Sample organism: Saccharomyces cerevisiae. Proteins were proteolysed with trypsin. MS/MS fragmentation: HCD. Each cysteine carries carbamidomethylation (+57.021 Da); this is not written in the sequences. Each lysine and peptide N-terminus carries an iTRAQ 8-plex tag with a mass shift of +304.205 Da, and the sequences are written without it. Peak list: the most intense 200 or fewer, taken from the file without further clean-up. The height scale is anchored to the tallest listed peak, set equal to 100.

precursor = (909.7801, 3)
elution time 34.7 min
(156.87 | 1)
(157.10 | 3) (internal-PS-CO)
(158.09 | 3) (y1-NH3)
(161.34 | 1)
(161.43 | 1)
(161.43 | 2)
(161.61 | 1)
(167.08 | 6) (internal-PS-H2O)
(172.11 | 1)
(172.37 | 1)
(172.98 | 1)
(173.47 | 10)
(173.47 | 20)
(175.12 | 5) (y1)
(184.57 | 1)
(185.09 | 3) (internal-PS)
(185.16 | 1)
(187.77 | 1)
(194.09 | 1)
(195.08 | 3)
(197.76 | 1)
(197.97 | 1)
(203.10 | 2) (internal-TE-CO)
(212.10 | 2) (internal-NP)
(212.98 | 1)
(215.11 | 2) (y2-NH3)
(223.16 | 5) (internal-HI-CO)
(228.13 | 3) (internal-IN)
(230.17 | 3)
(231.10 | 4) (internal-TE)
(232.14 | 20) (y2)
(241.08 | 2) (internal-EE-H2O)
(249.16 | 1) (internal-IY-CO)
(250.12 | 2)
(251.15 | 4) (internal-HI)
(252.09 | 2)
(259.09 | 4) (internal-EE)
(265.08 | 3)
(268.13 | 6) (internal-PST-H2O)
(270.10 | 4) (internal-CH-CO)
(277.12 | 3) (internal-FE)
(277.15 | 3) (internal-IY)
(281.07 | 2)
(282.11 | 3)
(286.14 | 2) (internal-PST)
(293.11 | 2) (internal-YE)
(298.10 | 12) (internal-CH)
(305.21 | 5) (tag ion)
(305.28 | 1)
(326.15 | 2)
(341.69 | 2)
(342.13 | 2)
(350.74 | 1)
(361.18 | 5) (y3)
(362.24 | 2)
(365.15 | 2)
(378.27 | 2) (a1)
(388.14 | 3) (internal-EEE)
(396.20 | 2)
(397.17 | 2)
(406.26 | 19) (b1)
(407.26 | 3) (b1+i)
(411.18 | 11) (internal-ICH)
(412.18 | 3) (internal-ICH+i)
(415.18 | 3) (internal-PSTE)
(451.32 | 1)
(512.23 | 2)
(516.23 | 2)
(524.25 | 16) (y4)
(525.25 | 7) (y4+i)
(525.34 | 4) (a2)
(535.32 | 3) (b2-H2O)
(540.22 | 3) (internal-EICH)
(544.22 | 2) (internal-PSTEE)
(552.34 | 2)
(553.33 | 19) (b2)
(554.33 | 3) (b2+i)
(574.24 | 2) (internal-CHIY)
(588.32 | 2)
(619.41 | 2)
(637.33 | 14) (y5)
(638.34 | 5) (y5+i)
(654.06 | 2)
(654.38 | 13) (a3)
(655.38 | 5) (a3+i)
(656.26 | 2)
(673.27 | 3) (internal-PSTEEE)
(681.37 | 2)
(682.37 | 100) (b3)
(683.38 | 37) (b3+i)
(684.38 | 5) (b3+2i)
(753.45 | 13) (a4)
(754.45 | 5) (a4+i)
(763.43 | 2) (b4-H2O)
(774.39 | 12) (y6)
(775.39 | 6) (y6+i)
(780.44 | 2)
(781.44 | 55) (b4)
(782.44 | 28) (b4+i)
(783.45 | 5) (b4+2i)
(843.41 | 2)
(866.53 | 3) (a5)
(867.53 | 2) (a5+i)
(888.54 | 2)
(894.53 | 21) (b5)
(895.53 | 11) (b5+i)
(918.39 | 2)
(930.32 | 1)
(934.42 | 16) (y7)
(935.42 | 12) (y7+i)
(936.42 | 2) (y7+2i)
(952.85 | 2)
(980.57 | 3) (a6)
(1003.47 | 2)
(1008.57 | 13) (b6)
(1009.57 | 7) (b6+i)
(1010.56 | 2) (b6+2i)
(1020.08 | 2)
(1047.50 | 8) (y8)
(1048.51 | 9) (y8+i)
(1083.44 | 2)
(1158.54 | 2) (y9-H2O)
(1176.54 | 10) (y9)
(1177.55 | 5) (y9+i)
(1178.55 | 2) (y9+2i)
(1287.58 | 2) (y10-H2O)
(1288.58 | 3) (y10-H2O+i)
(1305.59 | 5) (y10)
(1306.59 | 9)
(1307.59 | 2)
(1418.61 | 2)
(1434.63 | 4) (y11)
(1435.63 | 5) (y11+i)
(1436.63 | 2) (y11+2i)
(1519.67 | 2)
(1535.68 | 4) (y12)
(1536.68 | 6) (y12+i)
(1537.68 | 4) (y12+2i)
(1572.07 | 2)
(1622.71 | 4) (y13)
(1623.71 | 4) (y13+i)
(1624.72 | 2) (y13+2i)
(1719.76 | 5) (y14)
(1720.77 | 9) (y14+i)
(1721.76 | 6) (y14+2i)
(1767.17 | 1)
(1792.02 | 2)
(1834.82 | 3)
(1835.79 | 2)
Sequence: TFEVINPSTEEEICHIYEGR (prob. 99%)
Elemental formula: C112[13C]7H183N30[15N]O40S | Backbone bonds with an ion: 19 of 19 | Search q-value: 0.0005 | From protein: Potassium-activated aldehyde dehydrogenase, mitochondrial (ALD4, P46367) | Residues: 61-80 | Organism: Saccharomyces cerevisiae | Precursor neutral mass: 2726.318 Da | Order taken from the database: none